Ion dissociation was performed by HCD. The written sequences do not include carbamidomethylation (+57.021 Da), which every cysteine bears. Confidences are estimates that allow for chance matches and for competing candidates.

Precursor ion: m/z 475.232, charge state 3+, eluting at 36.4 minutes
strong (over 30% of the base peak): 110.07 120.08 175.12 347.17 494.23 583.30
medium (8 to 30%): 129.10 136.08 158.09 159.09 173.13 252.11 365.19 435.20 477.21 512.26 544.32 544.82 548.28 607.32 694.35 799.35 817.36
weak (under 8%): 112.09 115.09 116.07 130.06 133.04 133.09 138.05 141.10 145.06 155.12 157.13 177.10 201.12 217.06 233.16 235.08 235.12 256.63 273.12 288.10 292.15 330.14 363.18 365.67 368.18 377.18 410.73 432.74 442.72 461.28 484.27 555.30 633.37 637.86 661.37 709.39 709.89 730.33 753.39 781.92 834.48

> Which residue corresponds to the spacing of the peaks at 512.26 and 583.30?
Subtraction gives 71.04, which matches the residue mass of alanine (A) (71.04).

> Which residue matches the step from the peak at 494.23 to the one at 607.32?
Gap of 113.09 observed, consistent with residue mass 113.08 for leucine or isoleucine (L/I).

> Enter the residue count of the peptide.
12 residues long.

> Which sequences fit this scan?
HNLFAM[+15.9949]SLFGDR
Posterior probability: 99%
Not ruled out: none

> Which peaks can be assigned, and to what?
Imm-F (120.08), y4 (494.23), y1 (175.12), Imm-H (110.07), b5 (583.30), y3 (347.17), b2 (252.11), y6 (694.35), b4 (512.26), b3 (365.19), y5 (607.32), y4-17 (477.21), b7-18 (799.35), internal SL-28 (173.13), b7 (817.36), y1-17 (158.09), y3-17 (330.14), b6 (730.33), a4 (484.27), b6^2+ (365.67), a5 (555.30), y2-17 (273.12), b5^2+ (292.15), b4^2+ (256.63), Imm-R-17 (112.09), internal SL (201.12)

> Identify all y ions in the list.
y1, y3, y4, y5 and y6.